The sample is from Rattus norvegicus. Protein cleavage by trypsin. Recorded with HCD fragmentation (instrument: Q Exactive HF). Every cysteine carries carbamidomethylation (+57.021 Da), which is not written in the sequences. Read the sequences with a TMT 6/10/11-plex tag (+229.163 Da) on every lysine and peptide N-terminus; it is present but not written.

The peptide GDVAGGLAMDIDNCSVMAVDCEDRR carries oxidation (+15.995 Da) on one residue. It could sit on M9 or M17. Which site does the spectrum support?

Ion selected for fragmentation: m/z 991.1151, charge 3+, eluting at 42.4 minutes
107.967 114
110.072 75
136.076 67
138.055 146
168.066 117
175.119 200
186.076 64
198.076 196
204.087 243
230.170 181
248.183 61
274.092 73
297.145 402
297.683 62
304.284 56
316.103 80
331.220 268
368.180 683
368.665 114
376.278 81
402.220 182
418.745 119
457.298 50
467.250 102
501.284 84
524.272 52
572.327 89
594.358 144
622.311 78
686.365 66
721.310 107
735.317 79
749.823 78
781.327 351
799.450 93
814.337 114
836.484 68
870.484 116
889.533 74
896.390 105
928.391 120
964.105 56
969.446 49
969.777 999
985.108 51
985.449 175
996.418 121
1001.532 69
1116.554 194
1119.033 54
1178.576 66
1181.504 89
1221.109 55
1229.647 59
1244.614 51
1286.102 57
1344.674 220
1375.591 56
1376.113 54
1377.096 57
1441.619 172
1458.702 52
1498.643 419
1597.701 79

On the basis of y15(2+) at 928.391, b10 at 1116.554 and b12 at 1344.674, the site that fits is M17, not M9. The answer is M17, corresponding to GDVAGGLAMDIDNCSVM(+15.99)AVDCEDRR.

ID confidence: secure
Fragment assignments: 175.12 -> y1, 331.22 -> y2, 735.32 -> y5, 814.34 -> y13(2+), 928.39 -> y15(2+), 402.22 -> b2, 501.28 -> b3, 572.33 -> b4, 686.37 -> b6, 799.45 -> b7, 870.48 -> b8, 1001.53 -> b9, 1116.55 -> b10, 1229.65 -> b11, 1344.67 -> b12, 1458.70 -> b13, 896.39 -> y15-64(2+), 969.78 -> parent-64(3+), 985.11 -> parent-18(3+), 985.45 -> parent-17(3+), 230.17 -> cleaved tag